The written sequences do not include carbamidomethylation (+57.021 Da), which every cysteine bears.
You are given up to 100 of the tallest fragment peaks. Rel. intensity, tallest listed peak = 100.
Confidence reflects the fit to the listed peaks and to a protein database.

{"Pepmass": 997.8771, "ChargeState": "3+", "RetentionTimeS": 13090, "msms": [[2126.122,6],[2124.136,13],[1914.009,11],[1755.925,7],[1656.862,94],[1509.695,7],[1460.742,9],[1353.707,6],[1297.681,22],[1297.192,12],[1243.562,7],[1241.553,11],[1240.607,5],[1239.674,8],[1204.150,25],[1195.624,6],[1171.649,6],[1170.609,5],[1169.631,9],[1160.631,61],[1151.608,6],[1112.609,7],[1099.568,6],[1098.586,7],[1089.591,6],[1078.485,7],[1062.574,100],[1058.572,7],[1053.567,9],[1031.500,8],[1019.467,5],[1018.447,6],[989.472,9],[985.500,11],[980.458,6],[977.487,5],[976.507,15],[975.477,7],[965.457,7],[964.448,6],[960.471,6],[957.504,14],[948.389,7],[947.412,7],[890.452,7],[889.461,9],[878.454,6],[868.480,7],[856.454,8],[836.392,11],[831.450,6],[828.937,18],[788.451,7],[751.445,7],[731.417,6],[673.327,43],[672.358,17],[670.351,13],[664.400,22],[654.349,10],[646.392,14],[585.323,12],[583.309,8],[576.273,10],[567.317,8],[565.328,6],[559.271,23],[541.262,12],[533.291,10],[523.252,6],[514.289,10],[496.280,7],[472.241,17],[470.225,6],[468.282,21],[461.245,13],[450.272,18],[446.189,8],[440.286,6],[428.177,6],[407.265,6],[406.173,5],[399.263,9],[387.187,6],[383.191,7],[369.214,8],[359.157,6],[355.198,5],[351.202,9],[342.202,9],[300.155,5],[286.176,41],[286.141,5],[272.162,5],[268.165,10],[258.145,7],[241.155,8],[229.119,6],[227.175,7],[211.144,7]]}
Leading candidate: TAIIDASPVPIGTVPVYQALESVHGSIEK
Reliability: 99%
Close rivals: n/a
Chemical formula: C135H219N33O43
Theoretical neutral mass: 2990.5965 Da
Precursor error: +4.3 ppm
Cleavages seen: 17 of 28
Observed mass: 2990.609 Da
Annotation:
211.144	internal PI
227.175	internal II
229.119	internal ID
258.145	y2-H2O+
268.165	b3-H2O+
272.162	internal IGT
286.176	b3+
300.155	internal IDA
342.202	internal IID
355.198	internal ASPV
369.214	internal PIGT
387.187	internal IDAS
399.263	b4+
407.265	internal PVPI
468.282	internal PIGTV
496.280	b5-H2O+
514.289	b5+
533.291	y5+
567.317	b6-H2O+
585.323	b6+
654.349	b7-H2O+
670.351	y6+
672.358	b7+
828.937	y15++
856.454	y8+
868.480	b9+
957.504	y18++
985.500	y9+
1053.567	y20-H2O++
1062.574	y20++
1098.586	y10+
1151.608	y11-H2O+
1160.631	y22++
1169.631	y11+
1195.624	y23-NH3++
1204.150	y23++
1239.674	y24++
1297.192	y25++
1297.681	y12+
1353.707	y26++
1460.742	y13+
1656.862	y15+
1755.925	y16+
1914.009	y18+
2124.136	y20+

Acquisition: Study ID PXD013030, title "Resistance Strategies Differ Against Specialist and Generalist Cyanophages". Sample conditions: organism: Synechococcus; treatment: cyanophage infection. Digestion: trypsin. Acquisition details: instrument Q Exactive, fragmentation HCD.